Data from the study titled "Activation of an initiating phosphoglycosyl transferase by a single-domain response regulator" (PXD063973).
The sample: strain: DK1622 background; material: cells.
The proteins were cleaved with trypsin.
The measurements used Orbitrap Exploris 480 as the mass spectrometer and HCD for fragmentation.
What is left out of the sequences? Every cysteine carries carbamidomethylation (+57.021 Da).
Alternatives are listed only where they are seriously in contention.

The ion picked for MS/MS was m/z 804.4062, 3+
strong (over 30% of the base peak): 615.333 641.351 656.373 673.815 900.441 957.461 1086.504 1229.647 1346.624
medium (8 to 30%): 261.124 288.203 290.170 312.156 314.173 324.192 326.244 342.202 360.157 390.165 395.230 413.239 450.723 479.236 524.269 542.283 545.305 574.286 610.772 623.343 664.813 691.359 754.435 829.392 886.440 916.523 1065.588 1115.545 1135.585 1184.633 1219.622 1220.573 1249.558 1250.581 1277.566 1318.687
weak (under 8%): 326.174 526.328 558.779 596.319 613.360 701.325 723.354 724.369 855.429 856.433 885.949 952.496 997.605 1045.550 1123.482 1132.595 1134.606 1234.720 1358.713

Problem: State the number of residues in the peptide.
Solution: Number of residues: 21.

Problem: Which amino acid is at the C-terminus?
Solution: Arginine, symbol R.

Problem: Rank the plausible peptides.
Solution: {"EVLAEVLPDVPYEGPEEEQLR": 0.99}

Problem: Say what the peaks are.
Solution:
  261.12 PY internal
  288.20 y2
  312.16 PDV internal
  314.17 LAE internal
  324.19 b3-18
  326.17 LPD internal
  342.20 b3
  390.17 PYE internal
  395.23 b4-18
  413.24 b4
  450.72 y7^2
  479.24 y8^2
  524.27 b5-18
  542.28 b5
  545.31 y4
  613.36 a6
  623.34 b6-18
  641.35 b6
  664.81 y11-18^2
  673.82 y11^2
  723.35 y12^2
  754.44 b7
  829.39 y14^2
  900.44 y7
  957.46 y8
  1065.59 b10
  1086.50 y9
  1249.56 y10
  1346.62 y11

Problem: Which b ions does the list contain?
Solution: b3, b4, b5, b6, b7 and b10.